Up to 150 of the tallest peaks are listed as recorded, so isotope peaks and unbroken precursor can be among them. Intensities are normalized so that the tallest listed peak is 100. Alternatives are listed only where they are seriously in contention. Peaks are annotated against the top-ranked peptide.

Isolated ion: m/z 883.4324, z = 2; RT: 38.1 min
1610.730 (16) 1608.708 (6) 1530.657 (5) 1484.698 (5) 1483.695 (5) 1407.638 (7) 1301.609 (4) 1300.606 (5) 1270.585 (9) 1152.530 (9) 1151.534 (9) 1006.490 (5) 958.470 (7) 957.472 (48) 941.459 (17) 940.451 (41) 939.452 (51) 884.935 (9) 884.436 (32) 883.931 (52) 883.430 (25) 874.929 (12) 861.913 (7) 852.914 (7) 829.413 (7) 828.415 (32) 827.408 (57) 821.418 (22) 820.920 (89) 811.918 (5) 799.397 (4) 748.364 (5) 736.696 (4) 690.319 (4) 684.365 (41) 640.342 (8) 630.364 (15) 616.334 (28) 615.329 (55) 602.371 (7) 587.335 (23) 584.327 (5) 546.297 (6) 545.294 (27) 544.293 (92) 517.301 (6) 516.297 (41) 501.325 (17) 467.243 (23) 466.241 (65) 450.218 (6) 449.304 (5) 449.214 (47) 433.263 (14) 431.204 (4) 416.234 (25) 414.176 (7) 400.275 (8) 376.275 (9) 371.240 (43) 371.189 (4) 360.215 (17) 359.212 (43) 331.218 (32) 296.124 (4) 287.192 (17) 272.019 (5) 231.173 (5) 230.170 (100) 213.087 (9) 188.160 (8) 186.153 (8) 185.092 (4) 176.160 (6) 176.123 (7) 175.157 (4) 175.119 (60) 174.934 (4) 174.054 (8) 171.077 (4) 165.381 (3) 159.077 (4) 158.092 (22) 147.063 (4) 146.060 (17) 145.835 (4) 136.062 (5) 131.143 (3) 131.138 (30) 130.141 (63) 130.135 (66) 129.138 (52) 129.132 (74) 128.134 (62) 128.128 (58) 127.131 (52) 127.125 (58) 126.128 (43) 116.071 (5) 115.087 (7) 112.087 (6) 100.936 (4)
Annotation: 175.119 y1; 466.241 y3; 939.452 y8; 1151.534 y10; 1407.638 y13; 359.212 b1; 416.234 b2; 544.293 b3; 615.329 b4; 827.408 b6; 158.092 y1-NH3; 449.214 y3-NH3; 331.218 a1; 516.297 a3; 587.335 a4; 883.430 prec^2; 159.077 internal GT; 185.092 internal PD-CO; 213.087 internal PD; 112.087 Imm-R-NH3; 230.170 whole tag; 126.128 tag reporter; 127.125 tag reporter; 127.131 tag reporter; 128.128 tag reporter; 128.134 tag reporter; 129.132 tag reporter; 129.138 tag reporter; 130.135 tag reporter; 130.141 tag reporter; 131.138 tag reporter; 131.143 tag reporter; 176.123 y1 M+1; 231.173 whole tag M+1; 360.215 b1 M+1; 450.218 y3-NH3 M+1; 467.243 y3 M+1; 517.301 a3 M+1; 545.294 b3 M+1; 546.297 b3 M+2; 616.334 b4 M+1; 828.415 b6 M+1; 829.413 b6 M+2; 883.931 prec^2 M+1; 884.436 prec^2 M+2; 884.935 prec^2 M+3; 940.451 y8 M+1; 941.459 y8 M+2; 1152.530 y10 M+1
Candidate peptides: {"[+229.1629]-EGQAPDLGTSDW[+3.9949]TR": "90%"}
Calculated monoisotopic mass: 1764.8481 Da; Share of listed intensity explained: 74%; Cleavages seen: 7 of 13; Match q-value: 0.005; Neutral mass: 1764.850 Da

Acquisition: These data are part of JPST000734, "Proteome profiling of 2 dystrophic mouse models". Organism(s): Mus musculus. Protease: trypsin. MS/MS on Q Exactive, fragmentation by HCD.